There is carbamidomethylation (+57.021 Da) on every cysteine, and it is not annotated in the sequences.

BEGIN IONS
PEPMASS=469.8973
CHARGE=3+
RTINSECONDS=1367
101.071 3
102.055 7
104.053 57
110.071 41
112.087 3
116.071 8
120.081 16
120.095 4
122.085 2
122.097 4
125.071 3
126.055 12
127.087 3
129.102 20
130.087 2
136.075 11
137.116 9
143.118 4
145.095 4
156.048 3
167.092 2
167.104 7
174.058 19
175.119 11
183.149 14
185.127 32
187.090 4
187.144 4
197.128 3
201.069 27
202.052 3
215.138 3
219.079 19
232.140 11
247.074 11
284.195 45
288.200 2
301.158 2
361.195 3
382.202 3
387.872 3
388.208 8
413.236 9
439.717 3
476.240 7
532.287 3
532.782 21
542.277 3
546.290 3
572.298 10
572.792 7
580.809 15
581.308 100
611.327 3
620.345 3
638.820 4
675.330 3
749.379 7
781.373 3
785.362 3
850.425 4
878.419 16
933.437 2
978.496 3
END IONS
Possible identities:
- MDPLR(+10.01)NEEEVR(+10.01)	99%
Modified residues: a heavy SILAC label on R5 and a heavy SILAC label on R11 | Theoretical neutral mass: 1406.6727 Da | Protein match: Polycomb group RING finger protein 1 (PCGF1, Q9BSM1) | Organism: Homo sapiens | Observed mass: 1406.670 Da | Order not shown by the fragments: N6-E7
Peak assignments: 102.06 is imm. E; 104.05 is imm. M; 185.13 is y1; 219.08 is a2; 247.07 is b2; 284.20 is y2; 387.87 is y9(3+); 413.24 is y3; 476.24 is y7(2+); 532.78 is y8(2+); 542.28 is y4; 572.30 is y9-H2O(2+); 572.79 is y9-NH3(2+); 581.31 is y9(2+); 638.82 is y10(2+); 749.38 is internal PLR(+10.01)NEE; 785.36 is y6

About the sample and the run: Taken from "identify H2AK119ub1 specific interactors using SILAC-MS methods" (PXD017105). Organism: Homo sapiens. Recorded for this sample: strain: HEK293T; material: nuclear extract pull-down; extract: mononucleosome pull-down, in-gel digest; bait: H2AK119ub1 mononucleosome and unmodified H2A mononucleosome mixed. Enzyme used for proteolysis: trypsin. Measured on Q Exactive (HCD).